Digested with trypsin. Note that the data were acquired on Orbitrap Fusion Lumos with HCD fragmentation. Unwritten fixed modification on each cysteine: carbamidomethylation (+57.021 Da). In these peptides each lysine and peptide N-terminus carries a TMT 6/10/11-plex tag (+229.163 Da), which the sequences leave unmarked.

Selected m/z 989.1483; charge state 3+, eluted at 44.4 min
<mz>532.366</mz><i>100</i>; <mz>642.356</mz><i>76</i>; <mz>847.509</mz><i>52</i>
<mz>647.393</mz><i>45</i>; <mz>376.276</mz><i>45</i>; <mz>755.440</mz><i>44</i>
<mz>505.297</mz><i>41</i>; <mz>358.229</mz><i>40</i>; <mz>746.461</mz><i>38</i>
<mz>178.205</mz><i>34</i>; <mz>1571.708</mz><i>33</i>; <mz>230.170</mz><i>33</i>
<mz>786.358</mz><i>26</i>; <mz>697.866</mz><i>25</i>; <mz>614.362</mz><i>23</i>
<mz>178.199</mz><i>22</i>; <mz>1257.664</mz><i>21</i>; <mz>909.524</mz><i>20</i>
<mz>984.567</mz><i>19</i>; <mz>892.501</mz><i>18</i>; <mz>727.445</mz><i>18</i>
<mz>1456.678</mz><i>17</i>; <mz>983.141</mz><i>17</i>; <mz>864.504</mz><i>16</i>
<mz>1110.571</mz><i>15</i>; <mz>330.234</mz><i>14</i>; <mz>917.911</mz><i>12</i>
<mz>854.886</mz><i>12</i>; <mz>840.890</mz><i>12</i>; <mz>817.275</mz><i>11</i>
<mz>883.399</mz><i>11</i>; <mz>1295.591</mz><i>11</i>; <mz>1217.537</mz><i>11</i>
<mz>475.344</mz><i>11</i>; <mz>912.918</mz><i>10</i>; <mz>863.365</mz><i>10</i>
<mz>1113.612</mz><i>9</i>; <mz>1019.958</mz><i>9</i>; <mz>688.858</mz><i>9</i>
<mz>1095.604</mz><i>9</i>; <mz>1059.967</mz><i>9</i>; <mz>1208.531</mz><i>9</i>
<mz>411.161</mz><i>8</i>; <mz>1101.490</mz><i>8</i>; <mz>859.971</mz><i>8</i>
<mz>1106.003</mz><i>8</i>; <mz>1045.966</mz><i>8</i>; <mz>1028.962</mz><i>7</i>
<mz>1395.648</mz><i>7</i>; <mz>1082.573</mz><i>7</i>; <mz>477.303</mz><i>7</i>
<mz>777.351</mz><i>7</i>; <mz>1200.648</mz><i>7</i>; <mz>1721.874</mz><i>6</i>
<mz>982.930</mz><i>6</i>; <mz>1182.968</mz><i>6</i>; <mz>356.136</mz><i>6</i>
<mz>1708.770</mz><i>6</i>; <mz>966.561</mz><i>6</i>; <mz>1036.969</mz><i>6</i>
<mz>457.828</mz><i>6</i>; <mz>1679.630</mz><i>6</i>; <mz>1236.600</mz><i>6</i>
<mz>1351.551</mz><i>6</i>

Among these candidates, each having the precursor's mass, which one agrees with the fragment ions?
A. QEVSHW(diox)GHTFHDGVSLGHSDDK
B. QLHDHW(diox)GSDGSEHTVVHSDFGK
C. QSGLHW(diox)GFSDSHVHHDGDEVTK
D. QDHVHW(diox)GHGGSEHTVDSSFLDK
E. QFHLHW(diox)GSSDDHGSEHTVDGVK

Option E.

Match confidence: high
What each peak is: {"376.276": "y1", "475.344": "y2", "532.366": "y3", "647.393": "y4", "746.461": "y5", "847.509": "y6", "984.567": "y7", "1113.612": "y8", "1200.648": "y9", "1257.664": "y10", "697.866": "y11^2", "1106.003": "y18^2", "358.229": "b1", "505.297": "b2", "642.356": "b3", "755.440": "b4", "892.501": "b5", "1110.571": "b6", "1456.678": "b10", "1571.708": "b11", "786.358": "b11^2", "1708.770": "b12", "854.886": "b12^2", "883.399": "b13^2", "1059.967": "b16^2", "1217.537": "b19^2", "1295.591": "b21^2", "966.561": "y7-H2O", "1095.604": "y8-H2O", "688.858": "y11-H2O^2", "1028.962": "y17-NH3^2", "1236.600": "b8-H2O", "777.351": "b11-H2O^2", "917.911": "b14-H2O^2", "982.930": "b15-NH3^2", "1101.490": "b17-H2O^2", "1208.531": "b19-H2O^2", "330.234": "a1", "477.303": "a2", "614.362": "a3", "727.445": "a4", "864.504": "a5", "1082.573": "a6", "983.141": "prec-H2O^3", "356.136": "int. HW(diox)", "411.161": "int. HGSE", "230.170": "tag ion"}